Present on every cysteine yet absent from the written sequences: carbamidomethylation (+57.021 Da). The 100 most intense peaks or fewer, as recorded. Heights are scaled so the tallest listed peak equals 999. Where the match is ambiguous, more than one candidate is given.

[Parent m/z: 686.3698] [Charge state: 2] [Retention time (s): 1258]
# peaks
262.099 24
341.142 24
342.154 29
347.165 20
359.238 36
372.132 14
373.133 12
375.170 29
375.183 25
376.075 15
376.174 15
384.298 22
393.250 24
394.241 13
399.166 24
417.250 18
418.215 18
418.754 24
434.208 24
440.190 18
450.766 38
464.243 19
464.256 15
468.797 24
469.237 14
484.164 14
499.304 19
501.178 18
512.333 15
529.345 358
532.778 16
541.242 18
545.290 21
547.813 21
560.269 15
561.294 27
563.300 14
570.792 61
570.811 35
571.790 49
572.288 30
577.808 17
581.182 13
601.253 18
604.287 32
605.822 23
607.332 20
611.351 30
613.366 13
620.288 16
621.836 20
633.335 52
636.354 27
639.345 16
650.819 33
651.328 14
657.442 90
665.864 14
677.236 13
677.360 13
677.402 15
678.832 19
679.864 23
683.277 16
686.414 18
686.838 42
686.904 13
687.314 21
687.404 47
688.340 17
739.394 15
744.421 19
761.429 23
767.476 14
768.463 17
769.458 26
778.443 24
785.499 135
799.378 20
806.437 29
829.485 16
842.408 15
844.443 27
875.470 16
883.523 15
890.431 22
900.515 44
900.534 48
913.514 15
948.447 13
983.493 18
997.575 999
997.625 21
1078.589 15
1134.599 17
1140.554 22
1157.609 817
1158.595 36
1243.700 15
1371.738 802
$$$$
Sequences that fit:
#1 TICPDQKGLIAR (0.99)
Elemental formula: C58H102N18O18S; Backbone bonds with an ion: 7 of 11; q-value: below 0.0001; Protein match: Formyltetrahydrofolate deformylase (purU, P37051); Protein's organism: Escherichia coli; Observed mass: 1370.725 Da; Order taken from the database: T1-I2, G8-L9, I10-R12
Peak identities:
359.24 → y3
375.17 → b3
376.17 → b3 13C
393.25 → y7++
450.77 → y8++
469.24 → PDQK internal
501.18 → CPDQ internal
529.35 → y5
570.79 → y10-NH3++
639.35 → PDQKGL internal
657.44 → y6
677.36 → prec-H2O++
768.46 → y7-NH3
785.50 → y7
900.53 → y8
997.58 → y9
1157.61 → y10
1371.74 → prec

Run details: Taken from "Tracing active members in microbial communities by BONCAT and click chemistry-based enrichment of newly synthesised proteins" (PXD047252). Species listed for the study: Saccharomyces cerevisiae and Escherichia coli str. K-12 substr. W3110. Recorded for this sample: extract: newly synthesised protein eluate (amino acid-blocked streptavidin beads). The digest was prepared with trypsin. Mass spectrometer used: Bruker Daltonics timsTOF series.